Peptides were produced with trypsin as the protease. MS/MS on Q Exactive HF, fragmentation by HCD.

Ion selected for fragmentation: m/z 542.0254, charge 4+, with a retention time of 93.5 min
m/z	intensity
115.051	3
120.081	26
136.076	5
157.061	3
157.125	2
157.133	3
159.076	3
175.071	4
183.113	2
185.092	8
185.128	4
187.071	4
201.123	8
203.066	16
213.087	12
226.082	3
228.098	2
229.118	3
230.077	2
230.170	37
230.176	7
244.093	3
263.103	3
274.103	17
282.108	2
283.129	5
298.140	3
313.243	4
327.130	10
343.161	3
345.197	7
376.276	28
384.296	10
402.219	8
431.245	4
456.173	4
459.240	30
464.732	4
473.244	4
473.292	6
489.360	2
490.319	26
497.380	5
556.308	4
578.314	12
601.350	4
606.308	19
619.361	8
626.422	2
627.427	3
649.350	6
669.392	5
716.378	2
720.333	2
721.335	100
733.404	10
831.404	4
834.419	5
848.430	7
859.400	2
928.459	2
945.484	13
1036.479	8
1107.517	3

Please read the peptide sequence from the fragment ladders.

Precursor m/z 542.0254 at 4+ works out to 2164.072 Da neutral mass.

y ladder as read from the C-terminus, with water plus a proton (19.018) as the base:
y1 376.276: +357.258 = K(+229.16)
y2 490.319: +114.043 = N
y3 619.361: +129.042 = E
y4 733.404: +114.043 = N
y5 848.430: +115.026 = D
y6 945.484: +97.054 = P
Between the last y ion and the whole peptide (MH+): 1219.60 = residues left unassigned

b series, N-terminal residue first, counted from a proton (1.007):
b1 345.197: +344.190 = D with the terminal +229.16
b2 402.219: +57.022 = G
b3 459.240: +57.021 = G
b4 606.308: +147.068 = F
b5 721.335: +115.027 = D
b6 834.419: +113.084 = L/I
b8 1036.479: +202.060 = a gap (could be A + M, or D + S, in either order)
b9 1107.517: +71.038 = A

Given the precursor mass, the b ion at 1107.517 and the y ion at 945.484 break bonds that are 113.09 apart: L/I

Together the steps give (tmt)-DGGFDL<202.060>ALPDNENK(tmt), with each open stretch written as its mass. L = Leu or Ile.

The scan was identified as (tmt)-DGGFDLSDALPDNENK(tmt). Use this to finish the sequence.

- SD: calculated 202.059, observed 202.060
Calculated mass 2164.069 Da; observed 2164.072 Da.

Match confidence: confident, 99%
Peak annotations:
b(5)	721.335
whole tag	230.170
b(3)	459.240
y(1)	376.276
y(2)	490.319
immonium F	120.081
b(4)	606.308
internal SDA	274.103
internal SD	203.066
y(6)	945.484
internal PD	213.087
a(4)	578.314
internal PDN	327.130
y(4)	733.404
b(2)	402.219
b(8)	1036.479
y(3)	619.361
internal PD-28	185.092
internal LS	201.123
b(1)	345.197
y(5)	848.430
y(2)-17	473.292
b(6)	834.419
y(6)^2	473.244
y(6)-17^2	464.732
internal PDNE	456.173
y(3)-18	601.350
a(3)	431.245
internal DA	187.071
y(5)-17	831.404
internal SD-28	175.071
internal AL	185.128
internal NE-18	226.082
internal NE	244.093
internal DL	229.118
internal GG	115.051
internal AL-28	157.133
internal DA-28	159.076
b(9)	1107.517
internal FD	263.103
y(6)-17	928.459
internal LS-18	183.113
y(4)-17	716.378
internal DN	230.077